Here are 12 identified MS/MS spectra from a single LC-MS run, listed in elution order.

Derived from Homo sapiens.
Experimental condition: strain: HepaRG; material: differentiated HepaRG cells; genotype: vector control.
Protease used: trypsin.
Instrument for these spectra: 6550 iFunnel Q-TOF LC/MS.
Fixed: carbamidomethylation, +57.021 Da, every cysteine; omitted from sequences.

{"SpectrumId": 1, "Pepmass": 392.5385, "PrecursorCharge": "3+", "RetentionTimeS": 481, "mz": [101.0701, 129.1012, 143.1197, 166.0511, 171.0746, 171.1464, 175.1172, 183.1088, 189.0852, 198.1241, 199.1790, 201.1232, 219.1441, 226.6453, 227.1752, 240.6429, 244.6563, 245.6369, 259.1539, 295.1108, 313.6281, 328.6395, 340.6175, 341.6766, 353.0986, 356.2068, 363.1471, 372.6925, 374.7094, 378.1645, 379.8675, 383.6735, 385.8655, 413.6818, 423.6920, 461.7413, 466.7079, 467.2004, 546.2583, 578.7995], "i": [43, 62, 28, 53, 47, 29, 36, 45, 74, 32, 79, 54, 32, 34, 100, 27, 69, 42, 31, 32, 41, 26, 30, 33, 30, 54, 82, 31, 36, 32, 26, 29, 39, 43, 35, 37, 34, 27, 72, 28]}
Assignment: IISTTNGGQER, probability 90%
Chemical formula: C47H82N16O19
Cleavages seen: 3 of 10
Taxon: Homo sapiens
Observed mass: 1174.594 Da
What each peak is:
Imm-Q 101.0701
y1 175.1172
a2 199.1790
b2 227.1752
y9-NH3^2+ 466.7079
y5 546.2583

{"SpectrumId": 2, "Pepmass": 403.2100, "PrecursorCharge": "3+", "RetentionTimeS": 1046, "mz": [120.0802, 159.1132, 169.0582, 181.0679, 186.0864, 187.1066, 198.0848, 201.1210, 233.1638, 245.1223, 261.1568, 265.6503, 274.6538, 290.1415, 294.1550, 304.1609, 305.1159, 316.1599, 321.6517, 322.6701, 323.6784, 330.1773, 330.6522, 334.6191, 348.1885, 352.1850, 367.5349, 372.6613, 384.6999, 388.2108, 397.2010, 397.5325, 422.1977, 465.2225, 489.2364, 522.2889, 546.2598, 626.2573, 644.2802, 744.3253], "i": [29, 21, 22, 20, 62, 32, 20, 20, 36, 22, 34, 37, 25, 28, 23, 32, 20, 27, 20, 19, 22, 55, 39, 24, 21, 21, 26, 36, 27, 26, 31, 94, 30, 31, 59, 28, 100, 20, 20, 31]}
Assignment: IFSVTNGGQER, probability 90%
Chemical formula: C51H82N16O18
Cleavages seen: 6 of 10
Taxon: Homo sapiens
Observed mass: 1206.608 Da
What each peak is:
Imm-F 120.0802
internal SV-CO 159.1132
internal GQ 186.0864
internal SV 187.1066
internal VT 201.1210
a2 233.1638
y4^2+ 245.1223
b2 261.1568
y2 304.1609
y6-H2O^2+ 321.6517
b3-H2O 330.1773
y6^2+ 330.6522
b3 348.1885
y7-NH3^2+ 372.6613
precursor-H2O^3+ 397.2010
precursor-NH3^3+ 397.5325
y8-NH3^2+ 422.1977
y9-H2O^2+ 465.2225
y4 489.2364
y5 546.2598
y7-NH3 744.3253

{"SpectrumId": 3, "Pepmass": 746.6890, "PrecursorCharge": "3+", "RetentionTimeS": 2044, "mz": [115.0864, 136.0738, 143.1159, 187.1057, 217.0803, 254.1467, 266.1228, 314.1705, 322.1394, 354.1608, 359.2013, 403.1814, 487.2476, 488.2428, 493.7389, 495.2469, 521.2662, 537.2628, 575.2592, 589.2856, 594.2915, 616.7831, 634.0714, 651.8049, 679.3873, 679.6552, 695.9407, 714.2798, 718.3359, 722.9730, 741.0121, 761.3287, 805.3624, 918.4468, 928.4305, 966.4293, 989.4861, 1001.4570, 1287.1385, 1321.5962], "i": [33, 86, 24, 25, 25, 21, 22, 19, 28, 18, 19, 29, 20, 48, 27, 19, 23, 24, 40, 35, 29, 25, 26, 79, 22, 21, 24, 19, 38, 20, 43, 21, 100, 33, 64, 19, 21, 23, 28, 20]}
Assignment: SPWVESEIGYTALSETESPR, probability 90%
Chemical formula: C98H148N24O36
Cleavages seen: 8 of 19
Taxon: Homo sapiens
Observed mass: 2237.045 Da
What each peak is:
Imm-Y 136.0738
internal ES 217.0803
internal GYT 322.1394
y3 359.2013
y7^2+ 403.1814
y4 488.2428
y9^2+ 495.2469
y10-NH3^2+ 537.2628
y5 589.2856
y6 718.3359
precursor-NH3^3+ 741.0121
y7 805.3624
y8 918.4468
b8 928.4305
y9 989.4861

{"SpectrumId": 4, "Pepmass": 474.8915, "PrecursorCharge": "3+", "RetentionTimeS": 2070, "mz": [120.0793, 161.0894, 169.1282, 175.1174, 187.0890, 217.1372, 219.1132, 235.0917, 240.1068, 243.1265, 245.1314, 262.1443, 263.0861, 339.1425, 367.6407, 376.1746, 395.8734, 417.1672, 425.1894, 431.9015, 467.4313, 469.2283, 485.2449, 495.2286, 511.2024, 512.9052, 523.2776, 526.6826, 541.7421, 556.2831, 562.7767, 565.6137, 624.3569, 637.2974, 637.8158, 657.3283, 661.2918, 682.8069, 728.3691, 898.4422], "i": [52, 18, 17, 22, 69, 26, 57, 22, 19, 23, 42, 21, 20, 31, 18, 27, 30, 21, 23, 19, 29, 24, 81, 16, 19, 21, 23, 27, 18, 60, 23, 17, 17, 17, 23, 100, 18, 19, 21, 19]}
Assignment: MMLMSTATAFYR, probability 99%
Chemical formula: C62H99N15O17S3
Cleavages seen: 6 of 11
Taxon: Homo sapiens
Observed mass: 1421.653 Da
What each peak is:
Imm-F 120.0793
y1 175.1174
a2 235.0917
y3^2+ 243.1265
b2 263.0861
y3 485.2449
y4 556.2831
y11-H2O^2+ 637.2974
y5 657.3283
y6 728.3691
y8-H2O 898.4422

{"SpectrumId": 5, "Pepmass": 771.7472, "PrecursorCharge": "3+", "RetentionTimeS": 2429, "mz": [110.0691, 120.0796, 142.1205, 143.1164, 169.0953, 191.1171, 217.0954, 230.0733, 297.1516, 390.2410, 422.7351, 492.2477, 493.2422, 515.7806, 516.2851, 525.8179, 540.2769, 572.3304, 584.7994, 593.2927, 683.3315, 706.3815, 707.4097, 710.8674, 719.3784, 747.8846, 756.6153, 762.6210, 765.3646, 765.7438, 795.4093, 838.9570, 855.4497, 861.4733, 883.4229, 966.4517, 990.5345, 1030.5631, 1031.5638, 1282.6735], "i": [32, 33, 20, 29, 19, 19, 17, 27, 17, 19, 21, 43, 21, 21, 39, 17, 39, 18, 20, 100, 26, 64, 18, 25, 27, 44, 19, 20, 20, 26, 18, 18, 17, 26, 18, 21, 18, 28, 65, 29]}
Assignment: GITLHPELFSIDNGLLTPTM[+15.9949]K, probability 90%
Chemical formula: C104H169N25O32S
Cleavages seen: 7 of 20
Taxon: Homo sapiens
Observed mass: 2312.220 Da
What each peak is:
Imm-H 110.0691
Imm-F 120.0796
a2 143.1164
y5^2+ 297.1516
y4 492.2477
y5 593.2927
y6 706.3815
b13-NH3^2+ 710.8674
b13^2+ 719.3784
b14^2+ 747.8846
precursor-H2O^3+ 765.7438
b15-H2O^2+ 795.4093
b8 861.4733
y9 990.5345

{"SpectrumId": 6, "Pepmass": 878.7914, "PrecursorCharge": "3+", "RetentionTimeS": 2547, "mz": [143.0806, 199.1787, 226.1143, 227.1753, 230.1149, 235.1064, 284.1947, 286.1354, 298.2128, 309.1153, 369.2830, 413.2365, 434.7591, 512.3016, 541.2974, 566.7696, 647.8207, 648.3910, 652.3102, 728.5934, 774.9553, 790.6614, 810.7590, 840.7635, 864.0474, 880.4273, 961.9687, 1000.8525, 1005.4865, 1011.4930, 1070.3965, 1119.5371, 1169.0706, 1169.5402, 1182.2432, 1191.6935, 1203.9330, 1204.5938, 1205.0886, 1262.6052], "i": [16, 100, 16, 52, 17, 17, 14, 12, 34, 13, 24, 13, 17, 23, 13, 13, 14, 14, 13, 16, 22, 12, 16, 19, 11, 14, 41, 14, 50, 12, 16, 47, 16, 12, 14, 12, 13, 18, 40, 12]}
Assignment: LIAVDISPVESTGVSHFATYVAAMR, probability 90%
Chemical formula: C118H188N30O36S
Cleavages seen: 6 of 24
Taxon: Homo sapiens
Observed mass: 2633.352 Da
What each peak is:
internal AA 143.0806
a2 199.1787
b2 227.1753
internal IAV 284.1947
b3 298.2128
b5 512.3016
y18^2+ 961.9687
y19^2+ 1005.4865
y9-H2O 1011.4930
y21^2+ 1119.5371
y22^2+ 1169.0706
y23^2+ 1204.5938
y23^2+ 13C 1205.0886

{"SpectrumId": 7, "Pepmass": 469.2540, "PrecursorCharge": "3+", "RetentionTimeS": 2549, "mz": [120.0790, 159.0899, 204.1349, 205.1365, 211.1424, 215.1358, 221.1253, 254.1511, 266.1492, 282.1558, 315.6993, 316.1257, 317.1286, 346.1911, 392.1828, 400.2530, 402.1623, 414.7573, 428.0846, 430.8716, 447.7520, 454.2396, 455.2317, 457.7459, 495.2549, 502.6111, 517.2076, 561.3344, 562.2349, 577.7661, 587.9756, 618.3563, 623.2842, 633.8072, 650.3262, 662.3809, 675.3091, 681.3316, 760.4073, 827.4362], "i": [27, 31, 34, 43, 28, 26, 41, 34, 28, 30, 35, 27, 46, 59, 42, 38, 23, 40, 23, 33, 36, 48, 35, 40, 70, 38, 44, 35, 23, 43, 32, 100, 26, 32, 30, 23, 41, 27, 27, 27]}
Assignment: WEYVPLGPFLGK, probability 99%
Chemical formula: C71H100N14O16
Cleavages seen: 6 of 11
Taxon: Homo sapiens
Observed mass: 1404.740 Da
What each peak is:
Imm-F 120.0790
Imm-W 159.0899
y2 204.1349
b2 316.1257
y8^2+ 414.7573
y5 561.3344
y6 618.3563
b5 675.3091

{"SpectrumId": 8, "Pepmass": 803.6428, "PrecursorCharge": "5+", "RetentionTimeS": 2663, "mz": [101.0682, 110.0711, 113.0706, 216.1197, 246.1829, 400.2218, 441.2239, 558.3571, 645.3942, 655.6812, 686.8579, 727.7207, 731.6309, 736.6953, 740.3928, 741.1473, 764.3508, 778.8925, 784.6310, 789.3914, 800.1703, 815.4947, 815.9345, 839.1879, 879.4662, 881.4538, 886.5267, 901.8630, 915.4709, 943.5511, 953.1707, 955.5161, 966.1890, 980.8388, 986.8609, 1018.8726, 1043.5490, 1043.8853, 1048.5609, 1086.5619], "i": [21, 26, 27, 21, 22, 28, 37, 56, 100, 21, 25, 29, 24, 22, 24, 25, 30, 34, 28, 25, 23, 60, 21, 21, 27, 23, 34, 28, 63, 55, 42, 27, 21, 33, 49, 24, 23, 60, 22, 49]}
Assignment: GVFHPVIISPDRIEELSVVNHAYNGLTLGAGLSLAQVK, probability 90%
Chemical formula: C182H293N49O53
Cleavages seen: 10 of 37
Taxon: Homo sapiens
Observed mass: 4013.178 Da
What each peak is:
Imm-H 110.0711
y2 246.1829
b4 441.2239
y5 558.3571
y6 645.3942
y8 815.4947
y9 886.5267
b25^3+ 915.4709
y10 943.5511
b26^3+ 953.1707
y19-NH3^2+ 955.5161
b27^3+ 986.8609
b29^3+ 1043.5490
b29^3+ 13C 1043.8853

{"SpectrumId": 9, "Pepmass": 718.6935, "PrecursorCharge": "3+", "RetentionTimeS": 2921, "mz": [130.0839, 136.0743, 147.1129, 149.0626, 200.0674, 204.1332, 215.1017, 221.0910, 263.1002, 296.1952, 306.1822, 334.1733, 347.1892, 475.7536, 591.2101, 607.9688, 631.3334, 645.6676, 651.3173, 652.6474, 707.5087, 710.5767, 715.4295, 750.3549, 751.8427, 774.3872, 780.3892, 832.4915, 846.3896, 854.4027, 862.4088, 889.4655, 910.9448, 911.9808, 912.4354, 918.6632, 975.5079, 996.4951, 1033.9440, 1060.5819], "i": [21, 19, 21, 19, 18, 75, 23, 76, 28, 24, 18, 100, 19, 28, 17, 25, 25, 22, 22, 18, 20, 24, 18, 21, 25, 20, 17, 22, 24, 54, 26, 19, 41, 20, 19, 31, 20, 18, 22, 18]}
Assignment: YGIICMEDLIHEIYTVGK, probability 90%
Chemical formula: C97H152N22O29S2
Cleavages seen: 6 of 17
Taxon: Homo sapiens
Observed mass: 2153.059 Da
What each peak is:
y1-NH3 130.0839
Imm-Y 136.0743
y1 147.1129
y2 204.1332
b2 221.0910
a3 306.1822
b3 334.1733
y13^2+ 774.3872
y14^2+ 854.4027
y15^2+ 910.9448

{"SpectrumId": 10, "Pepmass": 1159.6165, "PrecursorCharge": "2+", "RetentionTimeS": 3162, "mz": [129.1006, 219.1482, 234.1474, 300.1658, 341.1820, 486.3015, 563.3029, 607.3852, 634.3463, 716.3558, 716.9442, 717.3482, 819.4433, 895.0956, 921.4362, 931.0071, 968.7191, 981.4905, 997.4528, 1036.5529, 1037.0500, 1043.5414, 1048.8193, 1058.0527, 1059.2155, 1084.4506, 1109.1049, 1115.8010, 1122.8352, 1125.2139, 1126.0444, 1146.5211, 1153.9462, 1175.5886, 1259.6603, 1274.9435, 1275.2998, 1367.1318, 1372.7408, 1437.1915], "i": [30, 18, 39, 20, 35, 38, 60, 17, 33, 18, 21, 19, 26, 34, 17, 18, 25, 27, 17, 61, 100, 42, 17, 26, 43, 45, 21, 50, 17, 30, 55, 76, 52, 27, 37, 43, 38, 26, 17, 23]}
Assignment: VFPDKEVMLDAALALAAEISSK, probability 90%
Chemical formula: C104H172N24O33S
Cleavages seen: 7 of 21
Taxon: Homo sapiens
Observed mass: 2317.218 Da
What each peak is:
y1-H2O 129.1006
a2 219.1482
y2 234.1474
internal PDK 341.1820
y5 563.3029
y6 634.3463
b6 716.3558
y20^2+ 1036.5529
y20^2+ 13C 1037.0500
y13 1259.6603
y14 1372.7408

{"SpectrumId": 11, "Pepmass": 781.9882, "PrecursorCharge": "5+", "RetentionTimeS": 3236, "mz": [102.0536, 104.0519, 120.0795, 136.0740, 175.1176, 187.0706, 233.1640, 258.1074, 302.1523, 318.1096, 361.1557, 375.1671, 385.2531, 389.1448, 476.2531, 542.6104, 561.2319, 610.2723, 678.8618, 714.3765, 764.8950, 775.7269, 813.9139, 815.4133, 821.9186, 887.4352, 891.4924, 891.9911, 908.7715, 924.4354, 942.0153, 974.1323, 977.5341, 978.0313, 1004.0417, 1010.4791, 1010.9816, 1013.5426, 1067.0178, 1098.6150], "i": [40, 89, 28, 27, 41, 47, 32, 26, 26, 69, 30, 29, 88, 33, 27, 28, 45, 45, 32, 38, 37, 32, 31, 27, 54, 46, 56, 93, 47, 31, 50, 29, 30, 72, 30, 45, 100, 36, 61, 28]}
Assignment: NLHNMVFIVDPAHETTAELMNTAEMFLSNHIPLR, probability 90%
Chemical formula: C172H269N47O51S3
Cleavages seen: 8 of 33
Taxon: Homo sapiens
Observed mass: 3904.905 Da
What each peak is:
Imm-E 102.0536
Imm-M 104.0519
Imm-F 120.0795
y1 175.1176
y3 385.2531
b5 610.2723
y12^2+ 714.3765
y13^2+ 764.8950
y14^2+ 821.9186
y15^2+ 887.4352
b18^2+ 1010.4791
b18^2+ 13C 1010.9816
b19^2+ 1067.0178

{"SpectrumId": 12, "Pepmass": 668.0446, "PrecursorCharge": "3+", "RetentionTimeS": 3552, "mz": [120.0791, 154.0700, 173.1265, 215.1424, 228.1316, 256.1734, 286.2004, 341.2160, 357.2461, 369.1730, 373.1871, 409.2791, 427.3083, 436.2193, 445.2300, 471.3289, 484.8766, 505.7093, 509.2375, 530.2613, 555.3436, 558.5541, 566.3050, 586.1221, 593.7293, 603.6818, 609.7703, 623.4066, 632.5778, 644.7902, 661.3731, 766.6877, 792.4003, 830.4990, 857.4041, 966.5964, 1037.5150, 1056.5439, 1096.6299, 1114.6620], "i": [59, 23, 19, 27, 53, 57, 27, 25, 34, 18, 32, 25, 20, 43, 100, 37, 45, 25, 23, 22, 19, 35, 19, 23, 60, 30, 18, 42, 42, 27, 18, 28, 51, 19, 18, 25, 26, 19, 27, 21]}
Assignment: LNLLTGLLQFPPELMFR, probability 90%
Chemical formula: C95H152N22O23S
Cleavages seen: 7 of 16
Taxon: Homo sapiens
Observed mass: 2001.112 Da
What each peak is:
Imm-F 120.0791
b2 228.1316
b3 341.2160
y7-H2O^2+ 436.2193
y7^2+ 445.2300
b5 555.3436
y4 566.3050
y6 792.4003
b9 966.5964
b10-NH3 1096.6299